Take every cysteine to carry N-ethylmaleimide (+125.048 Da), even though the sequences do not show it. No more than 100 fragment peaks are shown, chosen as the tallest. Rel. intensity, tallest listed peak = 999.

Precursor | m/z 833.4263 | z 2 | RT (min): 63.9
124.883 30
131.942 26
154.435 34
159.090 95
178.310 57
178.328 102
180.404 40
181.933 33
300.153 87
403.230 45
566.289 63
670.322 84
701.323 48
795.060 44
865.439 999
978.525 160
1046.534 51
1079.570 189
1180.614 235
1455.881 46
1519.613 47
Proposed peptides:
1. LGEWTTIPTTYAGGAK [0.90]
Modifications: none
Calculated mass: 1664.8410 Da
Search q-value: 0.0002
Precursor neutral mass: 1664.838 Da
Residues whose order the peaks leave open: L1-E3, P8-T10, A12-K16
Explained peaks: 403.230: y5, 566.289: y6, 865.439: y9, 978.525: y10, 1079.570: y11, 1180.614: y12, 300.153: b3, 670.322: b6-H2O, 159.090: imm. W

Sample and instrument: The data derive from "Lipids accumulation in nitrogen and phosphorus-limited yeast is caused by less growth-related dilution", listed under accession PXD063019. Species listed for the study: Yarrowia lipolytica and Rhodotorula toruloides. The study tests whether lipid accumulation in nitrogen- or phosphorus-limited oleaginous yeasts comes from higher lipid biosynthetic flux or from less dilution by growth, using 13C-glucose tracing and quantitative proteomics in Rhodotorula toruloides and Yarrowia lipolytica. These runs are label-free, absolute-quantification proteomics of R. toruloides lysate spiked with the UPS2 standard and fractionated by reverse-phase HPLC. The sample: strain: IFO0880; material: cells; method: label-free data-dependent acquisition, Orbitrap Fusion Lumos. Proteolysis: trypsin. Fragmentation was done with HCD.